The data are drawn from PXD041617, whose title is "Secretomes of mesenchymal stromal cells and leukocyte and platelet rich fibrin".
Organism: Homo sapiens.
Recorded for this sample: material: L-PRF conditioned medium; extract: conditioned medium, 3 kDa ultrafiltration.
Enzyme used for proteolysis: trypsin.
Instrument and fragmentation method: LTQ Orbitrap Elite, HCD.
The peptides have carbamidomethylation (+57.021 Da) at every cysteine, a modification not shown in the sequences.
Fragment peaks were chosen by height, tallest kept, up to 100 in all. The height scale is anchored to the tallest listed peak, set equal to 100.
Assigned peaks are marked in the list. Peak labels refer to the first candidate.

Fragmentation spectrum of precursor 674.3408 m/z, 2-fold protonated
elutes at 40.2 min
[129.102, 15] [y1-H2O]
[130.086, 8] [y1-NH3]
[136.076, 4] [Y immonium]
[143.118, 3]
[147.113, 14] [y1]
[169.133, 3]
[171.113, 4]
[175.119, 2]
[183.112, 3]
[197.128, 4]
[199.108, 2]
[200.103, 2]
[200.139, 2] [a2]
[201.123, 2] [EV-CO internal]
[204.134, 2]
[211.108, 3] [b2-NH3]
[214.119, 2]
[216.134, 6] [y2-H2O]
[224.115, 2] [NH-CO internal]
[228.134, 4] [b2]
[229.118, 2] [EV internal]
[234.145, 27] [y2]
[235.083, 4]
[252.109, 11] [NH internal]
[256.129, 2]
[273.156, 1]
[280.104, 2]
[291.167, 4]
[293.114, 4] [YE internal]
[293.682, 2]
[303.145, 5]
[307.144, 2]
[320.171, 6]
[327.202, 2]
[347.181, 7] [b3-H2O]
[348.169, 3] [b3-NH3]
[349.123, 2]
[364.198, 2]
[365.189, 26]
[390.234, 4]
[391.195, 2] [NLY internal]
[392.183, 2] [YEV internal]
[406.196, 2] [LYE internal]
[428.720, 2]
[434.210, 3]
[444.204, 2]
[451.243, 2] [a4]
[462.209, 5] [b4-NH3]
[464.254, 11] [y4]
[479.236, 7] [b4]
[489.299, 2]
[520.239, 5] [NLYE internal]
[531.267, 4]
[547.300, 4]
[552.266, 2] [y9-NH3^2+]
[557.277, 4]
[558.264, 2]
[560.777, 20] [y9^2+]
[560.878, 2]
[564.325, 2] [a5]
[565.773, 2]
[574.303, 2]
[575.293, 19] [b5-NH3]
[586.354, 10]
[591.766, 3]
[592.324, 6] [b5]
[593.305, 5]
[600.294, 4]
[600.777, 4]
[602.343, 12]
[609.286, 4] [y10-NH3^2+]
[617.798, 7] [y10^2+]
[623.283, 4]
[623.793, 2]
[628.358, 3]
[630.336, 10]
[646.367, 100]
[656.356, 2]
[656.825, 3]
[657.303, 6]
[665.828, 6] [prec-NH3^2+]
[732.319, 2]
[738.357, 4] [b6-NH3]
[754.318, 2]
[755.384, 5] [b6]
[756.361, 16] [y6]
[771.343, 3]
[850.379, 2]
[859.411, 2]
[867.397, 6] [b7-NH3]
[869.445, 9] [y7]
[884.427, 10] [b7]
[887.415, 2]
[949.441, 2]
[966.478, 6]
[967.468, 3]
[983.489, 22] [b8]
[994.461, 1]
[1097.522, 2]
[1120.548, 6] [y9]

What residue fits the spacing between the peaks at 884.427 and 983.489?
The step is 99.062; valine (V) has residue mass 99.068 and matches it.

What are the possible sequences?
LNHNLYEVMSK
P(correct): 99%
Also possible: none

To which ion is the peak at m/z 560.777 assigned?
What appears at m/z 560.777 is y9^2+, namely the last 9 residues (HNLYEVMSK), charge 2+.

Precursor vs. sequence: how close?
The mass error is +1.3 ppm, as the calculated m/z is 674.3399.